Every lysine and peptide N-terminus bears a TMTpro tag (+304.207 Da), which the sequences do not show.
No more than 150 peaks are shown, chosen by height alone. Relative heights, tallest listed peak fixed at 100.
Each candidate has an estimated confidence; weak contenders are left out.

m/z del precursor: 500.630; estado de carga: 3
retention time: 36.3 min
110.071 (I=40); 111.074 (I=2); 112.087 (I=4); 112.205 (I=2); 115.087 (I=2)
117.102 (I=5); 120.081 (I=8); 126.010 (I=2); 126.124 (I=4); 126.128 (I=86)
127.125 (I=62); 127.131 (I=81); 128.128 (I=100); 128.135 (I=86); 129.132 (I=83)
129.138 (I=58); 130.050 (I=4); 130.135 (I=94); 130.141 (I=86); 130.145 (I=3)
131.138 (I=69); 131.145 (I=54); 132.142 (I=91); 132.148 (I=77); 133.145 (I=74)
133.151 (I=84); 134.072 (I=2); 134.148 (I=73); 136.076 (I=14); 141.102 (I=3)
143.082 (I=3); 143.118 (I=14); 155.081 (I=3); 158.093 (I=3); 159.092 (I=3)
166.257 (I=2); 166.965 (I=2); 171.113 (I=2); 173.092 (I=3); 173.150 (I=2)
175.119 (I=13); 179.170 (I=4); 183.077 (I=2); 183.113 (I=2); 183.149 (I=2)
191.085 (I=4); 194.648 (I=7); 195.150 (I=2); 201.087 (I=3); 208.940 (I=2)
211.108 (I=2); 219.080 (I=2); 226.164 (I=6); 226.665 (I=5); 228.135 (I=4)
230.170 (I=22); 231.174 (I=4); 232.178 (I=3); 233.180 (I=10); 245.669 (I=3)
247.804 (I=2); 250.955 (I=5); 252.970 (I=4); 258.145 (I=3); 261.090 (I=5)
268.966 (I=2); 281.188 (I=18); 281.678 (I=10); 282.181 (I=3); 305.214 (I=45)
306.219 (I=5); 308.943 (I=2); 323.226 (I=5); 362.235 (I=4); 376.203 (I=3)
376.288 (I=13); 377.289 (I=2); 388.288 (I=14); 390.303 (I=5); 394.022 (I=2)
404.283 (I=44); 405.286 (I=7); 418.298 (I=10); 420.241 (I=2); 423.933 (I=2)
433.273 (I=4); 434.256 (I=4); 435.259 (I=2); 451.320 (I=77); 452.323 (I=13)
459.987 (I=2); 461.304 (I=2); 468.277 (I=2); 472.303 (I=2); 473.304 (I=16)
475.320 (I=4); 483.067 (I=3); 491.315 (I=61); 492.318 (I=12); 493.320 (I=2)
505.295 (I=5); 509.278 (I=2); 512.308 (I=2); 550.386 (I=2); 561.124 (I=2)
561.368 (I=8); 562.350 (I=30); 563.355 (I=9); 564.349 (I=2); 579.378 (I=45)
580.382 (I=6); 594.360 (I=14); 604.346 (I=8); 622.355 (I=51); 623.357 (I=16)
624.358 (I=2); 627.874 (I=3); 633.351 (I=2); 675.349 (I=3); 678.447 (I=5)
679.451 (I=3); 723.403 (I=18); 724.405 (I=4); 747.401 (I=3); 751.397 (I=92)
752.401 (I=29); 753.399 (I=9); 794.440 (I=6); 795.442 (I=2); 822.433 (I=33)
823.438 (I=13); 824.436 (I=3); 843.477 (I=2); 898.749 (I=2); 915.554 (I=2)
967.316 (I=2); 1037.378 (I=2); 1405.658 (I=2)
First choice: VSMEAVQK (99%)
PTMs: only the fixed ones
Molecular formula: C53[13C]14H116N12[15N]4O19S
Explained intensity: 86%
Organism: Homo sapiens
Measured neutral mass: 1498.868 Da
Order not shown by the fragments: none
Assignments: 126.124 [reporter ion], 126.128 [reporter ion], 127.125 [reporter ion], 127.131 [reporter ion], 128.128 [reporter ion], 128.135 [reporter ion], 129.132 [reporter ion], 129.138 [reporter ion], 130.135 [reporter ion], 130.141 [reporter ion], 130.145 [reporter ion], 131.138 [reporter ion], 131.145 [reporter ion], 132.142 [reporter ion], 132.148 [reporter ion], 133.145 [reporter ion], 133.151 [reporter ion], 134.148 [reporter ion], 143.118 [internal AV-CO], 171.113 [internal AV], 173.092 [internal EA-CO], 183.077 [internal EA-H2O], 191.085 [internal SM-CO], 201.087 [internal EA], 219.080 [internal SM], 226.164 [y1++], 228.135 [internal VQ], 261.090 [internal ME], 281.678 [y2-NH3++], 282.181 [y2-NH3++ isotope], 305.214 [cleaved tag], 306.219 [cleaved tag isotope], 376.288 [a1], 377.289 [a1 isotope], 404.283 [b1], 405.286 [b1 isotope], 451.320 [y1], 452.323 [y1 isotope], 473.304 [b2-H2O], 491.315 [b2], 492.318 [b2 isotope], 493.320 [b2 2nd isotope], 561.368 [y2-H2O], 562.350 [y2-NH3], 563.355 [y2-NH3 isotope], 579.378 [y2], 580.382 [y2 isotope], 594.360 [a3], 604.346 [b3-H2O], 622.355 [b3], 623.357 [b3 isotope], 624.358 [b3 2nd isotope], 678.447 [y3], 679.451 [y3 isotope], 723.403 [a4], 724.405 [a4 isotope], 751.397 [b4], 752.401 [b4 isotope], 753.399 [b4 2nd isotope], 794.440 [a5], 795.442 [a5 isotope], 822.433 [b5], 823.438 [b5 isotope], 824.436 [b5 2nd isotope]

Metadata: The specimen is from Homo sapiens. Conditions of this sample: strain: LNCaP; material: nuclear lysate. Proteins were proteolysed with trypsin. Acquisition: HCD on Orbitrap Exploris 480.